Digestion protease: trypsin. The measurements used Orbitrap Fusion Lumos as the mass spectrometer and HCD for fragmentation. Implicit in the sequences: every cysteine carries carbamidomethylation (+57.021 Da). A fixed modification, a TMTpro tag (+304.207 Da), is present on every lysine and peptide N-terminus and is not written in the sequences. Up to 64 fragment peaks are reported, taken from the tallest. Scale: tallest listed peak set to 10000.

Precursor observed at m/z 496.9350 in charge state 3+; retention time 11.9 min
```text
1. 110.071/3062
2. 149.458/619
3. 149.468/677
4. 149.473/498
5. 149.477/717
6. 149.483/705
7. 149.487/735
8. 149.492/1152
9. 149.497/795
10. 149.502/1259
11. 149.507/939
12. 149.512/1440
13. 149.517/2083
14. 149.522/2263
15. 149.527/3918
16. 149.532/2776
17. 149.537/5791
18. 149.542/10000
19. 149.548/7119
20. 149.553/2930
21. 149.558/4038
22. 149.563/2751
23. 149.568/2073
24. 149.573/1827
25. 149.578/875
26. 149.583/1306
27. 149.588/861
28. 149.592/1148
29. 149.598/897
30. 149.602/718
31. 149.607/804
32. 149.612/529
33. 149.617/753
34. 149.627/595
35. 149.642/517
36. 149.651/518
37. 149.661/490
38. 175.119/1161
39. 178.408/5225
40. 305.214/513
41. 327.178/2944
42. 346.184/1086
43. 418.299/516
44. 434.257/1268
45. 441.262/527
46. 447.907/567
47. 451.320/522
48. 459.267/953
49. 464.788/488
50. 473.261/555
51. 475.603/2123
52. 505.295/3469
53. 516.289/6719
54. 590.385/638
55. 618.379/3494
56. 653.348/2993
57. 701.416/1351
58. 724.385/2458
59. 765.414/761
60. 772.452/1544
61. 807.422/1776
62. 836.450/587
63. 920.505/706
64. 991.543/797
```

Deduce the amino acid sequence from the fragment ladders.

From precursor m/z 496.9350 and charge 3+, the neutral mass comes to 1487.783 Da.

y ladder from the C-terminus, baseline water + proton = 19.018:
y1 175.119: +156.101 = R
y3 346.184: +171.065 = a gap, perhaps G + N
y4 459.267: +113.083 = L/I
y5 516.289: +57.022 = G
y6 653.348: +137.059 = H
y7 724.385: +71.037 = A
Subtract the last y ion from the whole peptide (MH+): 764.41 = an unresolved gap

b ions, from the N-terminus, starting at a proton (1.007):
b1 434.257: +433.250 = E with the terminal +304.21
b2 505.295: +71.038 = A
b3 618.379: +113.084 = L/I
b4 765.414: +147.035 = M(+15.99)
b5 836.450: +71.036 = A

Sequence with mass gaps: EALM[+15.9949]AHGL[171.065 Da]R. Mass does not tell L from I, so L stands for either.

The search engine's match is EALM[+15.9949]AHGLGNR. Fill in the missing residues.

Gap 171.065 -> GN (171.064)
The peptide's calculated mass is 1487.784 Da.

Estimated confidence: 0.99
Interpreted peaks:
ion	m/z
y5	516.289
b3	618.379
b2	505.295
H immonium	110.071
y6	653.348
y6++	327.178
y7	724.385
precursor-CH4SO+++	475.603
y8-CH4SO	807.422
b5-CH4SO	772.452
b4-CH4SO	701.416
b1	434.257
y1	175.119
y3	346.184
y4	459.267
y10-CH4SO	991.543
b4	765.414
y9-CH4SO	920.505
a3	590.385
b5	836.450
tag ion	305.214